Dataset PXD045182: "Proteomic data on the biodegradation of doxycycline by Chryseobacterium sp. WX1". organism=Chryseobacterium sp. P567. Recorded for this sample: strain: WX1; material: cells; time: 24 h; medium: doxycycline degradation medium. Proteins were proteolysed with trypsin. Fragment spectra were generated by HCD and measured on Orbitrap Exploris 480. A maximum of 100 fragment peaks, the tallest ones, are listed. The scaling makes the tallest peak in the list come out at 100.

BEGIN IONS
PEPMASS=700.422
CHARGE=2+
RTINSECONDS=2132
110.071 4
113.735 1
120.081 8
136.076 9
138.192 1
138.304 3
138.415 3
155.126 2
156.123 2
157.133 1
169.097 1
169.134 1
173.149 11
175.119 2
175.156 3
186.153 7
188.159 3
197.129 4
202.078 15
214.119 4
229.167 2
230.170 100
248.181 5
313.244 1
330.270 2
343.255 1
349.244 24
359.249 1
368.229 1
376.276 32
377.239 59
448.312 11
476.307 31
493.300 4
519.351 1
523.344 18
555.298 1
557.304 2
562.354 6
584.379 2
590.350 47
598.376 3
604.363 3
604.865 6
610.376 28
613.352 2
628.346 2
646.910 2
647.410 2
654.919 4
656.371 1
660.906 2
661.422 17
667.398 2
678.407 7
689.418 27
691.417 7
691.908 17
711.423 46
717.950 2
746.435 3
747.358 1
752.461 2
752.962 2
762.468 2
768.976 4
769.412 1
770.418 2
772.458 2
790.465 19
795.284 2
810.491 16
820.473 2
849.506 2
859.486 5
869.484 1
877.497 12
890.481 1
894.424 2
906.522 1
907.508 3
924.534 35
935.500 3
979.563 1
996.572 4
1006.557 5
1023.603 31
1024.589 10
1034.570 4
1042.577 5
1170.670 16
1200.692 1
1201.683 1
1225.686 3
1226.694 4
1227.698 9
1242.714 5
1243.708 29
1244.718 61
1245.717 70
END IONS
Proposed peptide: [+229.1629]-FVNVTSFK[+229.1629]
Est. probability: 0.99
Mods: a TMT 6/10/11-plex tag on the N-terminus and a TMT 6/10/11-plex tag on K8
Chemical formula: C61[13C]8H108N12[15N]2O16
Calculated monoisotopic mass: 1398.8277 Da
Backbone bonds with an ion: 7 of 7
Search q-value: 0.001
Protein: Epoxide hydrolase (EU348_21890, A0A411DTJ2)
Residues: 333-340
Peak assignments:
  120.08 F immonium
  214.12 internal VN
  230.17 intact tag
  349.24 a1+
  359.25 y1-NH3+
  376.28 y1+
  377.24 b1+
  448.31 a2+
  476.31 b2+
  523.34 y2+
  562.35 a3+
  590.35 b3+
  610.38 y3+
  661.42 a4+
  689.42 b4+
  691.42 p-H2O++
  691.91 p-NH3++
  711.42 y4+
  762.47 a5+
  772.46 b5-H2O+
  790.47 b5+
  810.49 y5+
  849.51 a6+
  859.49 b6-H2O+
  877.50 b6+
  906.52 y6-H2O+
  907.51 y6-NH3+
  924.53 y6+
  1006.56 b7-H2O+
  1023.60 y7+